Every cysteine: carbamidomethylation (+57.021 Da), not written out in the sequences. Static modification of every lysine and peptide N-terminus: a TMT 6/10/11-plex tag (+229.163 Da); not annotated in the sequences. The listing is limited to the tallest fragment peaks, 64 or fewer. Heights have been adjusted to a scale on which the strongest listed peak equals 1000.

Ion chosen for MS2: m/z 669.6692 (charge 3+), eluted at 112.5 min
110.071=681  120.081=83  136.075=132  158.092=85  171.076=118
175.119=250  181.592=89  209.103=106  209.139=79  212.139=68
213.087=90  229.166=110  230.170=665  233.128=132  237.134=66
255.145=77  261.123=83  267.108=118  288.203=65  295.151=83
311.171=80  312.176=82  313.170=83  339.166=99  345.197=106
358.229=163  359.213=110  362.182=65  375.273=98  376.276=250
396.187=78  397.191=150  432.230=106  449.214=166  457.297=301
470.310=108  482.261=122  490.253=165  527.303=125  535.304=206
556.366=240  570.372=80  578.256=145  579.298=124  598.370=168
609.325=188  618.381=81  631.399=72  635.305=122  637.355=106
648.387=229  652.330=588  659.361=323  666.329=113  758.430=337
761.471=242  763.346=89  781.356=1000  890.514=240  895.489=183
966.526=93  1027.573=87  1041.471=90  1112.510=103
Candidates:
#1 DSFSDPYAHVSFLHR: 99%
Mods: only the fixed ones; Calculated mass: 2005.9849 Da; Mass error: +0.4 ppm; Bond coverage: 11 of 14; Residues whose order the peaks leave open: P6-Y7, S11-L13
Ion assignments: {"110.071": "immonium H", "120.081": "immonium F", "136.075": "immonium Y", "158.092": "y1-NH3", "175.119": "y1", "230.170": "cleaved tag", "295.151": "y2-NH3", "312.176": "y2", "345.197": "b1", "432.230": "b2", "579.298": "b3", "659.361": "y5", "666.329": "b4", "758.430": "y6", "763.346": "b5-H2O", "781.356": "b5", "895.489": "y7", "966.526": "y8", "1041.471": "b7", "1112.510": "b8"}

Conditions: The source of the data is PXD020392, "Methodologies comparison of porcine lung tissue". Organism(s): Sus scrofa domesticus. Lung proteins extracted by boiling in SDS/NP-40 lysis buffer, BCA and in-gel quantitation, TMT 11-plex labelling, peptide fractionation, Orbitrap LC-MS with MS2, SPS-MS3 or RTS-MS3 acquisition. Sample conditions: material: lung tissue; tmt mix: control and hydrogen sulfide inhalation lung samples; fraction: fraction 4. Peptides were produced with trypsin as the protease. Mass spectrometer Orbitrap Fusion Lumos, fragmentation HCD.